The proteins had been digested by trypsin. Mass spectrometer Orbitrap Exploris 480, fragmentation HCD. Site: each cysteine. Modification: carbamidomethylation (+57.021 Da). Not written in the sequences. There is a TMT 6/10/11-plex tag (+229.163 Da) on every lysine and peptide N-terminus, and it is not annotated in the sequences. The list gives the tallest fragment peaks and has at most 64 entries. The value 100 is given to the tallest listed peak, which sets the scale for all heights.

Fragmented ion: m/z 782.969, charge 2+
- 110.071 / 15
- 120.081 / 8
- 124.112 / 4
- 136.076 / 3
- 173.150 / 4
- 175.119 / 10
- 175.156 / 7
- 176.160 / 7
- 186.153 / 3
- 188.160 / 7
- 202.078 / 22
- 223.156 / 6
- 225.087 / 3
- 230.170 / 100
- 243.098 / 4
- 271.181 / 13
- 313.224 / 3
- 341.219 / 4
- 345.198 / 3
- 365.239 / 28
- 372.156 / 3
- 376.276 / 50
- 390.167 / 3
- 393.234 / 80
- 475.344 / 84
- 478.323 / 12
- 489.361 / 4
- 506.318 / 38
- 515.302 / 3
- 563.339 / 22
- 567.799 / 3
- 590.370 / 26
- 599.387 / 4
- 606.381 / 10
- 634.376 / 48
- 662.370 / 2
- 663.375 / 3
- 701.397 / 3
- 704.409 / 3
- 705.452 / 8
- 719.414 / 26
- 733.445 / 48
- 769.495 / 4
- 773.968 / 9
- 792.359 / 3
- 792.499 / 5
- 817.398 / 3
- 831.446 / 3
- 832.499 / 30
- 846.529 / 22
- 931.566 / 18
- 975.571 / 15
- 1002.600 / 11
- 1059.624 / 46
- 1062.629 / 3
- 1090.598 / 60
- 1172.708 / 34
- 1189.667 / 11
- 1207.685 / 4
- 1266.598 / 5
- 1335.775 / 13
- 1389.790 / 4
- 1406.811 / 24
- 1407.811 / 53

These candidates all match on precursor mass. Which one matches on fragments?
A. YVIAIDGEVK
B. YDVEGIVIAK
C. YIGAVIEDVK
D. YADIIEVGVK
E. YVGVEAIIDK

C
Matches among the b and y ions: 6 for A, 4 for B, 18 for C, 6 for D and 4 for E.

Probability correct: 99%
Assigned peaks:
136.08	imm(Y)
230.17	tag ion
341.22	int. IGAV
365.24	a1
376.28	y1
393.23	b1
475.34	y2
478.32	a2
506.32	b2
563.34	b3
590.37	y3
606.38	a4
634.38	b4
701.40	y4-H2O
705.45	a5
719.41	y4
733.45	b5
773.97	precursor-H2O²⁺
832.50	y5
846.53	b6
931.57	y6
975.57	b7
1002.60	y7
1059.62	y8
1090.60	b8
1172.71	y9
1189.67	b9